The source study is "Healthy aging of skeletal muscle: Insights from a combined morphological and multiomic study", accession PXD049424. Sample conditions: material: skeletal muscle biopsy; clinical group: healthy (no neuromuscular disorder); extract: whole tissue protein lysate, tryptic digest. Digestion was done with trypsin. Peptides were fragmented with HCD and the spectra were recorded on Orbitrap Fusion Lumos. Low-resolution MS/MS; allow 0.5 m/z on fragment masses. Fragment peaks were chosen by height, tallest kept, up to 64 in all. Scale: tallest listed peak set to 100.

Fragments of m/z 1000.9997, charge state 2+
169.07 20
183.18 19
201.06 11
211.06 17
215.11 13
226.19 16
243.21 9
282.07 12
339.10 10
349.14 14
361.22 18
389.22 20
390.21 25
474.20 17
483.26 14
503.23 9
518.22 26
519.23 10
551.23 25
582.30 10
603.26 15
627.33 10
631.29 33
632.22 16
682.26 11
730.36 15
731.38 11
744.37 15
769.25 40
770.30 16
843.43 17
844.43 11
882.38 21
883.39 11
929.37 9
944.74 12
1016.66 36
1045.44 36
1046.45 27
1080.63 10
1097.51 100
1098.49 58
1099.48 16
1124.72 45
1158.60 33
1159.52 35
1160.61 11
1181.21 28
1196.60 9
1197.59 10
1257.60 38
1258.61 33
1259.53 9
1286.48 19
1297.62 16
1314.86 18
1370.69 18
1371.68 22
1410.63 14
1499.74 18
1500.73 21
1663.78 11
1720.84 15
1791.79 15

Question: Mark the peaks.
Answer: 349.14 = y(3) | 551.23 = y(5) | 682.26 = y(6) | 769.25 = y(7) | 882.38 = y(8) | 1045.44 = y(9) | 1158.60 = y(10) | 1257.60 = y(11) | 1370.69 = y(12) | 1499.74 = y(13) | 944.74 = y(17)^2 | 211.06 = b(2) | 282.07 = b(3) | 339.10 = b(4) | 631.29 = b(6) | 744.37 = b(7) | 843.43 = b(8) | 183.18 = a(2) | 474.20 = a(5) | 603.26 = a(6) | 632.22 = b(6) M+1 | 770.30 = y(7) M+1 | 844.43 = b(8) M+1 | 883.39 = y(8) M+1 | 1046.45 = y(9) M+1 | 1258.61 = y(11) M+1

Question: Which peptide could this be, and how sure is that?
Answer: {"LPAGYEIVLYISMSDSDK": "near certain"}